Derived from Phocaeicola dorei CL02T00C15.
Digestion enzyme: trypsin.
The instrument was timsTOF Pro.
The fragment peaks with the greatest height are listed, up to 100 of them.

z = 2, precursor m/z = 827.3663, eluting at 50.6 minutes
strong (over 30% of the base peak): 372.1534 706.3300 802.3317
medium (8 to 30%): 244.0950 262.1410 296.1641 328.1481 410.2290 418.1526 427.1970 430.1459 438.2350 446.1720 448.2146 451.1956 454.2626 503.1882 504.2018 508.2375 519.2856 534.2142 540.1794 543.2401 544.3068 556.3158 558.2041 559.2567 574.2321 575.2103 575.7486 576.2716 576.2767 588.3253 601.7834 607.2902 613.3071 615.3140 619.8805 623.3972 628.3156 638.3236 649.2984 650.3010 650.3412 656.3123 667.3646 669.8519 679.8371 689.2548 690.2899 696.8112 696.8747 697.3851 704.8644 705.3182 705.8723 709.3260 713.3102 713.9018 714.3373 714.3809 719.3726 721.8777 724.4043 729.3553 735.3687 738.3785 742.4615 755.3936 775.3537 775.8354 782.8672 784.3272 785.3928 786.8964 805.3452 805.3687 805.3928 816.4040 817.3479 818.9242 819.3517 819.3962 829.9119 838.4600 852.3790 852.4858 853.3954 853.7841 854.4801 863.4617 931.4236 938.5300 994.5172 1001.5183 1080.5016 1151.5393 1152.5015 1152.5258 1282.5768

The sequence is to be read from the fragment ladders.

The neutral mass calculated from the precursor m/z 827.3663 and charge 2+ is 1652.718 Da.

Series: y; read from: C-terminus; start: water plus a proton (19.018):
y2 262.1410: +243.1232 = possibly D + K, or R + S (order not shown)
y3 448.2146: +186.0736 = W
y4 576.2767: +128.0621 = Q
y5 705.3182: +129.0415 = E
y6 852.3790: +147.0608 = F
y8 1080.5016: +228.1226 = possibly D + L/I, or E + V (order not shown)
y9 1151.5393: +71.0377 = A
y10 1282.5768: +131.0375 = M
Last y -> MH+ (whole peptide): 371.15 = a gap of unknown composition

Reading from the N-terminal end, the b series starts at a proton (1.007):
b2 244.0950: +243.0877 = possibly D + Q, or E + N, or G + W (order not shown)
b3 372.1534: +128.0584 = Q
b4 503.1882: +131.0348 = M
b5 574.2321: +71.0439 = A
b6 689.2548: +115.0227 = D
b7 802.3317: +113.0769 = L/I

The steps fix <243.0877>QMADLFEQW<243.1232>, where a mass stands for residues that they leave open. L = Leu or Ile.

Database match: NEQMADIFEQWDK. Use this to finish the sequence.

243.0877: NE, 243.086 by calculation
243.1232: DK, 243.122 by calculation
Whole peptide: calculated 1652.714 Da, measured 1652.718.

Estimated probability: 0.99
Ion assignments:
262.1410 y2 +DK
448.2146 y3 +W
576.2767 y4 +Q
705.3182 y5 +E
852.3790 y6 +F
1080.5016 y8 +DI
1151.5393 y9 +A
576.2716 y9 2+
1282.5768 y10 +M
244.0950 b2 +NE
372.1534 b3 +Q
503.1882 b4 +M
574.2321 b5 +A
689.2548 b6 +D
802.3317 b7 +I
559.2567 y4-NH3
696.8112 y11-H2O 2+
784.3272 b7-H2O
446.1720 QMAD internal